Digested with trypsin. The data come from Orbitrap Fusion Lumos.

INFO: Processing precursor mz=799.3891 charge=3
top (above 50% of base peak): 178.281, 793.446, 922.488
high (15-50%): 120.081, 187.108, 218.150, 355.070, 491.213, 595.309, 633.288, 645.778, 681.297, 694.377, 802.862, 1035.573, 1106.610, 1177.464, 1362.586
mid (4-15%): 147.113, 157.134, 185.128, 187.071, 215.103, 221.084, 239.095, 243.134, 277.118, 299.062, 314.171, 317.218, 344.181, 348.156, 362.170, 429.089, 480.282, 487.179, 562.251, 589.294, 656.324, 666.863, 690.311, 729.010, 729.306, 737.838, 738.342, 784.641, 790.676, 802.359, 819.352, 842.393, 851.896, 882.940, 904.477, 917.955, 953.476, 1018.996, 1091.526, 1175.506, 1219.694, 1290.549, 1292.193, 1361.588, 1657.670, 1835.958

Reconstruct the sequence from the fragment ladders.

A neutral mass of 2395.145 Da follows from the precursor at m/z 799.3891 with charge 3+.

y series from the C-terminal end, starting value H2O + H+ (19.018):
y1 147.113: +128.095 = K
y2 218.150: +71.037 = A
y3 317.218: +99.068 = V
y4 480.282: +163.064 = Y
y5 595.309: +115.027 = D
y6 694.377: +99.068 = V
y7 793.446: +99.069 = V
y8 922.488: +129.042 = E
y9 1035.573: +113.085 = L/I
y10 1106.610: +71.037 = A
y11 1219.694: +113.084 = L/I
Last y -> MH+ (whole peptide): 1176.46 = a stretch of undetermined residues

b series, reading in from the N-terminus, initial value a proton (1.007):
b2 215.103: +214.096 = a gap that may be D + V (this step gives no order)
b3 362.170: +147.067 = F
b4 491.213: +129.043 = E
b5 562.251: +71.038 = A
b6 633.288: +71.037 = A
b7 690.311: +57.023 = G
b8 819.352: +129.041 = E
b 1177.464: +358.112 = a stretch of undetermined residues
b 1290.549: +113.085 = L/I
b 1361.588: +71.039 = A

That gives {214.096}FEAAGE{358.112}LALEVVDYVAK; these steps do not settle the rest. I and L are not distinguished.

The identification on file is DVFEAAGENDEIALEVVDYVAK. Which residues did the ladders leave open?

The gap of 214.096 is DV, calculated 214.095.
The gap of 358.112 is NDE, calculated 358.112.
Total: 2395.143 Da calculated, 2395.145 Da from the precursor.

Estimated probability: 99%
Peak assignments:
793.446,y7
922.488,y8
694.377,y6
633.288,b6
1106.610,y10
1035.573,y9
1177.464,b11
187.108,a2
595.309,y5
218.150,y2
120.081,imm(F)
491.213,b4
1362.586,b13 M+1
362.170,b3
1361.588,b13
215.103,b2
562.251,b5
953.476,y18(2+)
480.282,y4
314.171,internal-EIA
277.118,internal-FE
243.134,internal-EI
1219.694,y11
317.218,y3
147.113,y1
819.352,b8
917.955,y17(2+)
185.128,internal-IA
1290.549,b12
1091.526,y20(2+)
348.156,internal-FEA
904.477,y8-H2O
690.311,b7
157.134,internal-IA-CO
187.071,internal-GE